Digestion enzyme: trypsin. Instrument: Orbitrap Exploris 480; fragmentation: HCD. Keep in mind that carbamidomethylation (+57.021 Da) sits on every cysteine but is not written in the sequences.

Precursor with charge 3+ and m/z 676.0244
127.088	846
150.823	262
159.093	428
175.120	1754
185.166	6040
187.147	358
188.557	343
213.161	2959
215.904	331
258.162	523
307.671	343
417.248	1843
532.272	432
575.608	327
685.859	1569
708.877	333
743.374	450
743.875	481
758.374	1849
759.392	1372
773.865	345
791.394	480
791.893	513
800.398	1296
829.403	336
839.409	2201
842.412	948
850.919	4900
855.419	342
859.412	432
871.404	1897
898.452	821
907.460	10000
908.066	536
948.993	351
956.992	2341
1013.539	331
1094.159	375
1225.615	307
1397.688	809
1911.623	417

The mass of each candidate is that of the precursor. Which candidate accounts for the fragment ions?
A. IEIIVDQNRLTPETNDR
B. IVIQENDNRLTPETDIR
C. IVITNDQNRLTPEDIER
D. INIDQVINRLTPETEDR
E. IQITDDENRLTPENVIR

C: IVITNDQNRLTPEDIER. Number of matched b and y ions: 2 for A, 5 for B, 11 for C, 2 for D and 2 for E.

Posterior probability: 99%
Peaks accounted for:
| m/z | ion |
|---|---|
| 175.12 | y1 |
| 417.25 | y3 |
| 532.27 | y4 |
| 758.37 | y6 |
| 685.86 | y11++ |
| 743.37 | y12++ |
| 800.40 | y13++ |
| 850.92 | y14++ |
| 907.46 | y15++ |
| 956.99 | y16++ |
| 213.16 | b2 |
| 1225.62 | y10-NH3 |
| 791.39 | y13-H2O++ |
| 842.41 | y14-NH3++ |
| 185.17 | a2 |
| 1013.54 | precursor++ |
| 743.88 | y12++ 13C |
| 791.89 | y13-H2O++ 13C |